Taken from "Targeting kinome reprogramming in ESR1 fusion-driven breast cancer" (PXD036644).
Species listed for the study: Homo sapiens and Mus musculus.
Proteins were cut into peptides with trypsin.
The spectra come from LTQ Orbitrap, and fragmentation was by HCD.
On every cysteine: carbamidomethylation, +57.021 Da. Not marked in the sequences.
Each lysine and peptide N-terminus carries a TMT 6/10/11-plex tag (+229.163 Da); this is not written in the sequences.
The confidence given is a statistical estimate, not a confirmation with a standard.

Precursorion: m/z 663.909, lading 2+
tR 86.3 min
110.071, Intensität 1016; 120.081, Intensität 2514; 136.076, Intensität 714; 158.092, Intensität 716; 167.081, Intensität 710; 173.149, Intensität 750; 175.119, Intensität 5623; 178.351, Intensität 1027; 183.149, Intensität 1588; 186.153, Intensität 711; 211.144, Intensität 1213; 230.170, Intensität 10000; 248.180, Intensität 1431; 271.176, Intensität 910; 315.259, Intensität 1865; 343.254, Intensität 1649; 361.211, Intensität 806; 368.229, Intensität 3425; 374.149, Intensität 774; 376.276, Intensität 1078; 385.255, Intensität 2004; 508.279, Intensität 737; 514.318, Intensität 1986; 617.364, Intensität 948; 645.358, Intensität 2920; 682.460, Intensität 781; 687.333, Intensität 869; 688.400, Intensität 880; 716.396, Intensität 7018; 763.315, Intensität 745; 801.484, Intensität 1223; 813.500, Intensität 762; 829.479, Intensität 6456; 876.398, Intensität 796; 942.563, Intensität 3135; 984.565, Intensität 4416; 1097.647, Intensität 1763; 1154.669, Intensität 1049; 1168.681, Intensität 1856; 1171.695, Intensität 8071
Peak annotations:
mz,ion
158.092,y1-NH3
175.119,y1
183.149,int LP-CO
211.144,int LP
230.170,tag ion
271.176,y2-NH3
315.259,a1
343.254,b1
368.229,y3-NH3
374.149,int GNMA
385.255,y3
514.318,b3
617.364,a4
645.358,b4
682.460,y6
688.400,a5
716.396,b5
801.484,a6
813.500,y7
829.479,b6
942.563,b7
984.565,y9
Sequence: IGNMALLPLR (0.50); or IGNMALLPIR (0.50)
The sequence fits with Ile and with Leu.
Measured neutral mass: 1325.803 Da